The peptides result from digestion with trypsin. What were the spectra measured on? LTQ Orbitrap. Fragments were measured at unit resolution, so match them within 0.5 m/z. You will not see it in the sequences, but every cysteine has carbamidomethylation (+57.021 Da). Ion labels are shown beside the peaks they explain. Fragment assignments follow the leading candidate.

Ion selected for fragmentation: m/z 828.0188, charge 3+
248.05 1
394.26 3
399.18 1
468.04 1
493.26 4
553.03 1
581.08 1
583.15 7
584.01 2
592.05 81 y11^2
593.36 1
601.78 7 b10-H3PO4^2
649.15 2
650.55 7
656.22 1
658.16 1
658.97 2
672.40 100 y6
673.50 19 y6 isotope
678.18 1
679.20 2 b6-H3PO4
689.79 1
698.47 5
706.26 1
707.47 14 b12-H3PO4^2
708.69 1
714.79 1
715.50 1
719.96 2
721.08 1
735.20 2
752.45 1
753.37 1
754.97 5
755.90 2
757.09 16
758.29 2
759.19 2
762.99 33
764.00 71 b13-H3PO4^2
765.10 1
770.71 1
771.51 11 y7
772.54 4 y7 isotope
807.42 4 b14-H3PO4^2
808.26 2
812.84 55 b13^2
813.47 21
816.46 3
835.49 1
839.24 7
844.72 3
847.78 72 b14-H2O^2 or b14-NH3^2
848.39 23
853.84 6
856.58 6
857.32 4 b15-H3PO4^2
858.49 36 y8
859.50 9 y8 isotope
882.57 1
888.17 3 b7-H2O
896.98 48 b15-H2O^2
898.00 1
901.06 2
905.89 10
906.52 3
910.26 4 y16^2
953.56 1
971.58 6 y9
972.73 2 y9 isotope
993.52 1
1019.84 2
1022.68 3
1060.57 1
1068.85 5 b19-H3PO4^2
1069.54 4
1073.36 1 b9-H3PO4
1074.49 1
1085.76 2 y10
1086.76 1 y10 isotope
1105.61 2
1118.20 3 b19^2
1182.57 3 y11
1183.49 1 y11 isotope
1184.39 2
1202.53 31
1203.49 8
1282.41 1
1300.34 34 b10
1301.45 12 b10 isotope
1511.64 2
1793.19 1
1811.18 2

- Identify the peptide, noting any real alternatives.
  (ac)-S(ph)DDGS(ph)IEHQEPNLSVPEVVTK
Chance of being right: 0.99
Alternatives: nothing close

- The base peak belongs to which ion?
  m/z 672.40: y6, the last 6 residues (PEVVTK), charge 1+.